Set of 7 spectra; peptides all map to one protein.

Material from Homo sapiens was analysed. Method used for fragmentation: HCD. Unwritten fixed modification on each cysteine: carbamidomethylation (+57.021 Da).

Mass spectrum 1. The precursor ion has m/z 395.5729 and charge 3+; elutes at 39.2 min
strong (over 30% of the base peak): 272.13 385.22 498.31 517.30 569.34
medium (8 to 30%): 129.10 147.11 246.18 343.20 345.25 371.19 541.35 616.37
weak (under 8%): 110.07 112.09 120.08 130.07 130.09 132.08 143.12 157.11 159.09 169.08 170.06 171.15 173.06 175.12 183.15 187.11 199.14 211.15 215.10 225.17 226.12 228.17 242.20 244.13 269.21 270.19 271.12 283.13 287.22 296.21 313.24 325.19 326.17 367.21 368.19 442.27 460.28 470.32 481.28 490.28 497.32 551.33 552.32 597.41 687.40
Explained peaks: 147.11 y1 | 246.18 y2 | 345.25 y3 | 460.28 y4 | 517.30 y5 | 616.37 y6 | 687.40 y7 | 270.19 b2 | 385.22 b3 | 498.31 b4 | 569.34 b5 | 129.10 y1-H2O | 130.09 y1-NH3 | 228.17 y2-H2O | 442.27 y4-H2O | 367.21 b3-H2O | 368.19 b3-NH3 | 481.28 b4-NH3 | 551.33 b5-H2O | 552.32 b5-NH3 | 242.20 a2 | 541.35 a5 | 171.15 int VV-CO | 173.06 int GD | 187.11 int DV-CO | 199.14 int VV | 215.10 int DV | 272.13 int VGD | 371.19 int VGDV | 112.09 immonium R-NH3
Possible peptides: {"RIDLAVGDVVK": "99%"}

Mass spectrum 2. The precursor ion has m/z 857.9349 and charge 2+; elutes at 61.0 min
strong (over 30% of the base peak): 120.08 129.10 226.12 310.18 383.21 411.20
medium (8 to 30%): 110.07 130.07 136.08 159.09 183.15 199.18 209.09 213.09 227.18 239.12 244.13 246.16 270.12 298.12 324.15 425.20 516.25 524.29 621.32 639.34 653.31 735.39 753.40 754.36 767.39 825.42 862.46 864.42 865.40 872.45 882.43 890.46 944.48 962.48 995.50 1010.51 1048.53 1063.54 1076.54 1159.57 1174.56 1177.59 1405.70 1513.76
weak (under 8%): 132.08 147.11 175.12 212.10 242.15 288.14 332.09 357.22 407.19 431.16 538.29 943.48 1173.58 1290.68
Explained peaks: 310.18 y2 | 425.20 y3 | 538.29 y4 | 639.34 y5 | 825.42 y6 | 962.48 y7 | 1063.54 y8 | 298.12 b2 | 411.20 b3 | 524.29 b4 | 753.40 b6 | 890.46 b7 | 1076.54 b8 | 1177.59 b9 | 1290.68 b10 | 1405.70 b11 | 767.39 b12++ | 407.19 y3-H2O | 621.32 y5-H2O | 944.48 y7-H2O | 1173.58 y9-H2O | 1174.56 y9-NH3 | 735.39 b6-H2O | 872.45 b7-H2O | 1159.57 b9-H2O | 270.12 a2 | 383.21 a3 | 862.46 a7 | 199.18 int LL-CO | 227.18 int LL | 239.12 int TH | 242.15 int LQ | 244.13 int DK | 288.14 int WT | 324.15 int HW | 357.22 int LDK | 516.25 int WTLD | 110.07 immonium H | 136.08 immonium Y | 159.09 immonium W
Possible peptides: {"(-17.03)-QWLLQTHWTLDKY": "99%"}

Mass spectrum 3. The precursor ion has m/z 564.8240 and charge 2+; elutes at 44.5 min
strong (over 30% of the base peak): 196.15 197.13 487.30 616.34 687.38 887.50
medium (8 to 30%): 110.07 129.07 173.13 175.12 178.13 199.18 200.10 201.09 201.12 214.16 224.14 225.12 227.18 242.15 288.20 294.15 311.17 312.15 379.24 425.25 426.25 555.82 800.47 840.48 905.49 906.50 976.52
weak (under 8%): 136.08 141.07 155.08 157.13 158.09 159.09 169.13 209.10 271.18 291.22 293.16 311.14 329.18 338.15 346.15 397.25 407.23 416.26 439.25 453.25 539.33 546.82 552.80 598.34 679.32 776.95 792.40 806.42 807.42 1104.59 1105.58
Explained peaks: 175.12 y1 | 288.20 y2 | 416.26 y3 | 487.30 y4 | 616.34 y5 | 687.38 y6 | 800.47 y7 | 887.50 y8 | 242.15 b2 | 329.18 b3 | 158.09 y1-NH3 | 271.18 y2-NH3 | 598.34 y5-H2O | 224.14 b2-H2O | 225.12 b2-NH3 | 311.17 b3-H2O | 312.15 b3-NH3 | 425.25 b4-NH3 | 214.16 a2 | 555.82 precursor-H2O++ | 173.13 int LS-CO | 200.10 int AQ | 201.09 int AE | 201.12 int LS
Possible peptides: {"QLSLAEAQLR": "99%"}

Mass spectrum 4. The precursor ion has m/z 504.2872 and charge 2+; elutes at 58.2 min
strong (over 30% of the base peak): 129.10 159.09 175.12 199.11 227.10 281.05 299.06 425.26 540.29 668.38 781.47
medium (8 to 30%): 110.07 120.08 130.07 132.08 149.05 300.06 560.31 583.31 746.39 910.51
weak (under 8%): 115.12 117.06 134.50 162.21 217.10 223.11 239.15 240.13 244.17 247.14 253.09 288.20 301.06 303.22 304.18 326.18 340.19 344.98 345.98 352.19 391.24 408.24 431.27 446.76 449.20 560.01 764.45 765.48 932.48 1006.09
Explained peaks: 175.12 y1 | 288.20 y2 | 425.26 y3 | 540.29 y4 | 668.38 y5 | 781.47 y6 | 391.24 y6++ | 910.51 y7 | 227.10 b2 | 340.19 b3 | 583.31 b5 | 408.24 y3-NH3 | 326.18 y5-NH3++ | 764.45 y6-NH3 | 446.76 y7-H2O++ | 199.11 a2 | 253.09 int DH | 110.07 immonium H
Possible peptides: {"PELKDHLR": "99%"}

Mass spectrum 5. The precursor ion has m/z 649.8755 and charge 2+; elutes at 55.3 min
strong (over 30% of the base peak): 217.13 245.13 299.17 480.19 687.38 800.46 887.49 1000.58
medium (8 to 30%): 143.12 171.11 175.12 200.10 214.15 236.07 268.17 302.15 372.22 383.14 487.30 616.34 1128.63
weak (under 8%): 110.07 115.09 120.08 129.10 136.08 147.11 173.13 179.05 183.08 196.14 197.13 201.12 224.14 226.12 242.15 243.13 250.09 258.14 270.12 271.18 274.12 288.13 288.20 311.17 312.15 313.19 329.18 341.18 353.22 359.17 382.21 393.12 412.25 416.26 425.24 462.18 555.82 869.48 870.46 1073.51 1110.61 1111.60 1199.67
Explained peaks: 175.12 y1 | 288.20 y2 | 416.26 y3 | 487.30 y4 | 616.34 y5 | 687.38 y6 | 800.46 y7 | 887.49 y8 | 1000.58 y9 | 1128.63 y10 | 1199.67 y11 | 171.11 b2 | 299.17 b3 | 412.25 b4 | 869.48 y8-H2O | 870.46 y8-NH3 | 1111.60 y10-NH3 | 555.82 y10-H2O++ | 143.12 a2 | 271.18 a3 | 173.13 int LS-CO | 200.10 int AQ | 201.12 int LS | 214.15 int QL-CO | 242.15 int QL | 311.17 int QLS-H2O | 313.19 int AQL | 329.18 int QLS
Possible peptides: {"VAQLSLAEAQLR": "99%"}

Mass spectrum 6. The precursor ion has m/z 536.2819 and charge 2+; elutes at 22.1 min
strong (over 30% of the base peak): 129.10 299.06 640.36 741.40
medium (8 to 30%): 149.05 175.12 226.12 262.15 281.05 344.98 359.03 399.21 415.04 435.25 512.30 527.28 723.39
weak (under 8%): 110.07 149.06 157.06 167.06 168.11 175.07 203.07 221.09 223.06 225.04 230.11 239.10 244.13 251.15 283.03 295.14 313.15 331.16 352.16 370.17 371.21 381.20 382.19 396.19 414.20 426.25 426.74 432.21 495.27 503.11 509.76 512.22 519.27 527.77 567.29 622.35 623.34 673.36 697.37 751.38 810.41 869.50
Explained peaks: 175.12 y1 | 262.15 y2 | 399.21 y3 | 512.30 y4 | 640.36 y5 | 741.40 y6 | 371.21 y6++ | 869.50 y7 | 435.25 y7++ | 203.07 b2 | 331.16 b3 | 432.21 b4 | 673.36 b6 | 810.41 b7 | 381.20 y3-H2O | 382.19 y3-NH3 | 495.27 y4-NH3 | 622.35 y5-H2O | 723.39 y6-H2O | 426.25 y7-H2O++ | 426.74 y7-NH3++ | 313.15 b3-H2O | 414.20 b4-H2O | 175.07 a2 | 527.28 precursor-H2O++ | 527.77 precursor-NH3++ | 230.11 int TQ | 244.13 int DK | 251.15 int LH | 110.07 immonium H
Possible peptides: {"SDKTQLHSR": "99%"}

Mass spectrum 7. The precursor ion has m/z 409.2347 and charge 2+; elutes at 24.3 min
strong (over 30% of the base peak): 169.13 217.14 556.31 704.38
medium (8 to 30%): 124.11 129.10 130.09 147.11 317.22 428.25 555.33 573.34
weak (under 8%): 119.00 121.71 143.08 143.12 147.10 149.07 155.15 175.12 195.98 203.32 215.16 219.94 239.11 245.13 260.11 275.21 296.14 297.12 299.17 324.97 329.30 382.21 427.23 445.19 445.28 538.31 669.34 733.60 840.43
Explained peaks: 147.11 y1 | 317.22 y3 | 445.28 y4 | 573.34 y5 | 704.38 y6 | 245.13 b2 | 129.10 y1-H2O | 130.09 y1-NH3 | 428.25 y4-NH3 | 556.31 y5-NH3 | 217.14 a2 | 260.11 int MQ | 299.17 int QGI | 427.23 int QQGI | 445.19 int MQQG
Possible peptides: {"LMQQGIK": "99%"}

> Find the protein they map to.
Fermitin family homolog 3 (FERMT3, Q86UX7).

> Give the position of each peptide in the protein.
QWLLQTHWTLDKY (71-83), SDKTQLHSR (220-228), LMQQGIK (236-242), PELKDHLR (350-357), VAQLSLAEAQLR (531-542), QLSLAEAQLR (533-542), RIDLAVGDVVK (580-590).

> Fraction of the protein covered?
Together they cover 60 out of 667 residues (9%).